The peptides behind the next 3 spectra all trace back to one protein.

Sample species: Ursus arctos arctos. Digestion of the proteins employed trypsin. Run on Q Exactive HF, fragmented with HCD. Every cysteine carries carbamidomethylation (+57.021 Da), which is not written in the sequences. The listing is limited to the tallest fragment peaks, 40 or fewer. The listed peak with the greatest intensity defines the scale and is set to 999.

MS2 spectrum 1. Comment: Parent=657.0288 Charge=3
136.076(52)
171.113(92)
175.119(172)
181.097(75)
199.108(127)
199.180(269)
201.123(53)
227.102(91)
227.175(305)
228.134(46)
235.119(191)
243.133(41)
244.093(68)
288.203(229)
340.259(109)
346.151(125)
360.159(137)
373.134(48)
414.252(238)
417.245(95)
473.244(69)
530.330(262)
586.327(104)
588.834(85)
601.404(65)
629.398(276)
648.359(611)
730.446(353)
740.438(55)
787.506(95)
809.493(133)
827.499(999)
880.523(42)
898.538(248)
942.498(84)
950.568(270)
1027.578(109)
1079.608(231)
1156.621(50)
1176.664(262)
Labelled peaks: 171.113 = internal PT-CO, 175.119 = y1, 181.097 = internal PT-H2O, 199.108 = internal PT, 199.180 = a2, 201.123 = internal TV, 227.175 = b2, 228.134 = internal LN, 243.133 = internal LE, 244.093 = internal NE, 288.203 = y2, 340.259 = b3, 360.159 = internal LMD, 373.134 = internal NEE, 414.252 = y7++, 417.245 = y3, 473.244 = internal LLMD, 530.330 = y4, 586.327 = b5, 629.398 = y5, 730.446 = y6, 809.493 = y7-H2O, 827.499 = y7, 880.523 = y8-H2O, 898.538 = y8, 942.498 = b8, 1027.578 = y9, 1156.621 = y10
Proposed peptide: ILLMDLNEEAPTVLELR
ID confidence: very strong, 99%
Looks chimeric with: HPEYSVSLLLR, 2+, precursor 657.36. Ions: 235.119 = b2, 601.404 = y5, 787.506 = y7, 950.568 = y8, 1079.608 = y9, 1176.664 = y10

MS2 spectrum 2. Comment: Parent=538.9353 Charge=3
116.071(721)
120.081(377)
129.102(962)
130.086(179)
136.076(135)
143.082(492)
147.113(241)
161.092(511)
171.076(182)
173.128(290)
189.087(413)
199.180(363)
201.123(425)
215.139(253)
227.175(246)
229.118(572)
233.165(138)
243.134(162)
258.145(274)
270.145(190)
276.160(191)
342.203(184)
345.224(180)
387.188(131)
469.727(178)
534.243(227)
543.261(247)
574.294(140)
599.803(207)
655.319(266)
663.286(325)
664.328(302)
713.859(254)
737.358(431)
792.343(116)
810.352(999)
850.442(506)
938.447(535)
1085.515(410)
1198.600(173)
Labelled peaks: 120.081 = F immonium, 129.102 = y1-H2O, 130.086 = y1-NH3, 147.113 = y1, 161.092 = a2, 171.076 = b2-H2O, 173.128 = internal TV-CO, 189.087 = b2, 201.123 = internal TV, 215.139 = internal EL-CO, 229.118 = internal VE, 243.134 = internal EL, 258.145 = y2-H2O, 270.145 = b3-H2O, 342.203 = internal VEL, 387.188 = y3-H2O, 469.727 = y7++, 534.243 = y4, 543.261 = y8++, 599.803 = y9++, 655.319 = y10-H2O++, 663.286 = y5, 664.328 = y10++, 713.859 = y11++, 792.343 = y6-H2O, 810.352 = y6, 938.447 = y7, 1085.515 = y8, 1198.600 = y9
Proposed peptide: STVELFKFEEEEK
ID confidence: very strong, 99%

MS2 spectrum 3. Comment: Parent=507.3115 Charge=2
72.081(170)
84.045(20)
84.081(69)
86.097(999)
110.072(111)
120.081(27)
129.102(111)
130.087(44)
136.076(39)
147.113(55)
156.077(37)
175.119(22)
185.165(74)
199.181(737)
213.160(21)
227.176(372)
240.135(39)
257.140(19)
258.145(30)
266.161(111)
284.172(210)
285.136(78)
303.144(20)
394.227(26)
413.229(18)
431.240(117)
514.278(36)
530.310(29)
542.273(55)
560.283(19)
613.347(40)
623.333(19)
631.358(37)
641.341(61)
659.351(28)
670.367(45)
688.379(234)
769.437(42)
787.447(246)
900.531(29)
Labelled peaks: 72.081 = V immonium, 84.081 = K-NH3 immonium, 86.097 = L/I immonium, 110.072 = H immonium, 120.081 = F immonium, 129.102 = y1-H2O, 130.087 = y1-NH3, 147.113 = y1, 185.165 = internal LV-CO, 199.181 = a2, 213.160 = internal LV, 227.176 = b2, 240.135 = internal VGT-H2O, 257.140 = internal FH-CO, 258.145 = internal VGT, 266.161 = y2-H2O, 284.172 = y2, 285.136 = internal FH, 394.227 = y7++, 413.229 = y3-H2O, 431.240 = y3, 530.310 = y4, 613.347 = y5-H2O, 631.358 = y5, 670.367 = y6-H2O, 688.379 = y6, 769.437 = y7-H2O, 787.447 = y7, 900.531 = y8
Proposed peptide: LLVGTVFHK
ID confidence: very strong, 99%

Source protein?
Paraoxonase (PON1, A0A452QQ23, Ursus americanus).

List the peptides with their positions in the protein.
ILLMDLNEEAPTVLELR (85-101), STVELFKFEEEEK (139-151), LLVGTVFHK (341-349).

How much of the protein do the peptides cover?
11% coverage, from 39 of 355 residues.